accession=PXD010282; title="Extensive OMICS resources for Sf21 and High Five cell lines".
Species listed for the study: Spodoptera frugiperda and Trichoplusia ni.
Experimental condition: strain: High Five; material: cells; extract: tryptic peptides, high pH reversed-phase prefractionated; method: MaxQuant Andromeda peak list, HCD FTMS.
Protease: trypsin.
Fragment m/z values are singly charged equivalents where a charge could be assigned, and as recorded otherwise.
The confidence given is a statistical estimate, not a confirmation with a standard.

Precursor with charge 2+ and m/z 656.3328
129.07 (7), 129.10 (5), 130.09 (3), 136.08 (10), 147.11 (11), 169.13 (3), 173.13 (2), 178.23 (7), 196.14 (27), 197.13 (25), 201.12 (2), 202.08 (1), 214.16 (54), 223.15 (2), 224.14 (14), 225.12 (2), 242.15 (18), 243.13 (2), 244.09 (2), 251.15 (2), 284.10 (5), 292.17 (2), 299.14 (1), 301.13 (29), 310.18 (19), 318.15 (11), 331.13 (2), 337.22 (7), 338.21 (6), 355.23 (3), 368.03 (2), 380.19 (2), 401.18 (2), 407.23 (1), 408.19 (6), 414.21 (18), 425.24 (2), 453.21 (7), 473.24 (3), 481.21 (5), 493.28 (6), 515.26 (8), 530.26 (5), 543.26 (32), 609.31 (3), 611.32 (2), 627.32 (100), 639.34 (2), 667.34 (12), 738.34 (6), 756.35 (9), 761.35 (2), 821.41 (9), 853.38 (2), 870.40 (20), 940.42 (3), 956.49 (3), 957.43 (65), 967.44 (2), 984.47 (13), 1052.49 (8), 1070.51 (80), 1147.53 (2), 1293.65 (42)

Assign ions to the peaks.
129.10: y1-H2O, 130.09: y1-NH3, 136.08: imm(Y), 147.11: y1, 173.13: LS-CO internal, 201.12: LS internal, 202.08: SN internal, 214.16: a2, 224.14: b2-H2O, 225.12: b2-NH3, 242.15: b2, 244.09: NE internal, 292.17: y2-H2O, 310.18: y2, 318.15: PGY internal, 337.22: b3-H2O, 338.21: b3-NH3, 355.23: b3, 425.24: b4-NH3, 473.24: y3, 481.21: PGYY internal, 530.26: y4, 627.32: y5, 667.34: b6-H2O, 738.34: y6-H2O, 756.35: y6, 821.41: b8-H2O, 853.38: y7-NH3, 870.40: y7, 940.42: y8-NH3, 957.43: y8, 984.47: b9-H2O, 1052.49: y9-H2O, 1070.51: y9, 1147.53: b10-H2O

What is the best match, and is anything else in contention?
QILSNEPGYYK
Confidence: 0.99

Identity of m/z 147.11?
Assignment for m/z 147.11: y1, i.e. the last residue (K), charge 1+.

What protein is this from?
Xaa-Pro aminopeptidase ApepP isoform X1 (LOC113508972, A0A7E5X445, Trichoplusia ni), residues 570 to 580.